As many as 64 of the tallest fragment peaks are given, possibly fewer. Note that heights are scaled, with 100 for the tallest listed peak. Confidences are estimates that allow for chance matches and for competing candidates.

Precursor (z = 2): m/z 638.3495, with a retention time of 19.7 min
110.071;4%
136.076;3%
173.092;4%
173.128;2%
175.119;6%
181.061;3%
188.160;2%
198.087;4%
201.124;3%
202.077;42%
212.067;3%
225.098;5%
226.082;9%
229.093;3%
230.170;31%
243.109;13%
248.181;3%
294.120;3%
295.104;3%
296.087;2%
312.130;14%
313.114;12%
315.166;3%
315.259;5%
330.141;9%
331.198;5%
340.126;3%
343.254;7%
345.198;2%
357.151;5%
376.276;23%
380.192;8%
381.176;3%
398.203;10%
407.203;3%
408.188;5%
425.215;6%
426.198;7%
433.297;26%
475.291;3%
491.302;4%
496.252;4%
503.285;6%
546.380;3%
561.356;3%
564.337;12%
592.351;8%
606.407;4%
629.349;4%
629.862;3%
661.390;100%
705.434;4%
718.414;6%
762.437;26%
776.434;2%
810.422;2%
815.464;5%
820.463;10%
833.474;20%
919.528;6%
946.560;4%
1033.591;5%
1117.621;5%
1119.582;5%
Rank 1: QNSLATPMGK[TMT6plex]
ID confidence: 99%
Modified residues: a TMT 6/10/11-plex tag on K10 | Elemental formula: C51[13C]4H95N14[15N]O17S | Precursor mass error: -0.9 ppm | Intensity explained: 62% | Cleavages seen: 8 of 9 | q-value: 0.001 | Neutral mass: 1274.684 Da | Residues whose order the peaks leave open: Q1-N2
Peak identities:
110.071;4% <n/a>
136.076;3% <n/a>
173.092;4% <internal AT>
173.128;2% <internal SL-28>
175.119;6% <n/a>
181.061;3% <n/a>
188.160;2% <n/a>
198.087;4% <n/a>
201.124;3% <internal SL>
202.077;42% <n/a>
212.067;3% <n/a>
225.098;5% <b2-18>
226.082;9% <b2-17>
229.093;3% <n/a>
230.170;31% <cleaved tag>
243.109;13% <b2>
248.181;3% <n/a>
294.120;3% <n/a>
295.104;3% <n/a>
296.087;2% <n/a>
312.130;14% <b3-18>
313.114;12% <b3-17>
315.166;3% <internal NSL>
315.259;5% <n/a>
330.141;9% <b3>
331.198;5% <n/a>
340.126;3% <n/a>
343.254;7% <n/a>
345.198;2% <n/a>
357.151;5% <n/a>
376.276;23% <y1>
380.192;8% <n/a>
381.176;3% <n/a>
398.203;10% <n/a>
407.203;3% <n/a>
408.188;5% <n/a>
425.215;6% <b4-18>
426.198;7% <b4-17>
433.297;26% <y2>
475.291;3% <n/a>
491.302;4% <n/a>
496.252;4% <b5-18>
503.285;6% <n/a>
546.380;3% <n/a>
561.356;3% <n/a>
564.337;12% <y3>
592.351;8% <n/a>
606.407;4% <n/a>
629.349;4% <parent-18^2>
629.862;3% <n/a>
661.390;100% <y4>
705.434;4% <n/a>
718.414;6% <n/a>
762.437;26% <y5>
776.434;2% <n/a>
810.422;2% <n/a>
815.464;5% <y6-18>
820.463;10% <n/a>
833.474;20% <y6>
919.528;6% <n/a>
946.560;4% <y7>
1033.591;5% <y8>
1117.621;5% <n/a>
1119.582;5% <n/a>

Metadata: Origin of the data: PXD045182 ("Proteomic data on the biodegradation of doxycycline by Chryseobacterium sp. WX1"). Sample origin: Chryseobacterium sp. P567. Experimental condition: strain: WX1; material: cells; time: 24 h; medium: doxycycline degradation medium. Proteins were cut into peptides with trypsin. These are HCD spectra acquired on Orbitrap Exploris 480.